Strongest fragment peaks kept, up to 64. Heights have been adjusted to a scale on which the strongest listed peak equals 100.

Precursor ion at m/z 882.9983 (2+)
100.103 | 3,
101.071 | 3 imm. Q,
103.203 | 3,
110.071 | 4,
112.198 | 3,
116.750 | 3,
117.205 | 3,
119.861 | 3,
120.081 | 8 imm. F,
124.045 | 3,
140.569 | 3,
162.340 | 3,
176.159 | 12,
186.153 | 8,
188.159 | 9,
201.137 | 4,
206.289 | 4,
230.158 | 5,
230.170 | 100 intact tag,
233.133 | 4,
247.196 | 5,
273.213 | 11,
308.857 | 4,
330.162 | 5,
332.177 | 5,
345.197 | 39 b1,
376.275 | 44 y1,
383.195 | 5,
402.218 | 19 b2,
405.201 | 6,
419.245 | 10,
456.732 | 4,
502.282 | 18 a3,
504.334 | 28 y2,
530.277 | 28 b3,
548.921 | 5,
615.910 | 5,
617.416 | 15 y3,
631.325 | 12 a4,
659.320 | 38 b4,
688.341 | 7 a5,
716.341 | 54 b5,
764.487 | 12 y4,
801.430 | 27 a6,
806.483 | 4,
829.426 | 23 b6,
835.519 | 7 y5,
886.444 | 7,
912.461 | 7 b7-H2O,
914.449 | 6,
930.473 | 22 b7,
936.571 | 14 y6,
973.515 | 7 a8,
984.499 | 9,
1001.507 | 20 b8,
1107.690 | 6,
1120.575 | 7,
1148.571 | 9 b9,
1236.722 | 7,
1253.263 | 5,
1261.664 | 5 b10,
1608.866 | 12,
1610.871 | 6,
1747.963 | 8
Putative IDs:
* [TMT6plex]-DGQEGITAFLQK[TMT6plex] 0.99
Chemical formula: C73[13C]8H131N17[15N]2O24
Calculated monoisotopic mass: 1763.9823 Da
Explained intensity: 72%
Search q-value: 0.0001
Protein: Enoyl-CoA hydratase domain-containing protein 3, mitochondrial (ECHDC3, Q96DC8)
Protein positions: 282-293
Organism: Homo sapiens

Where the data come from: Sample: Homo sapiens. Sample conditions: material: secretome (cell culture supernatant). The protease used was trypsin. What were the spectra measured on? Q Exactive.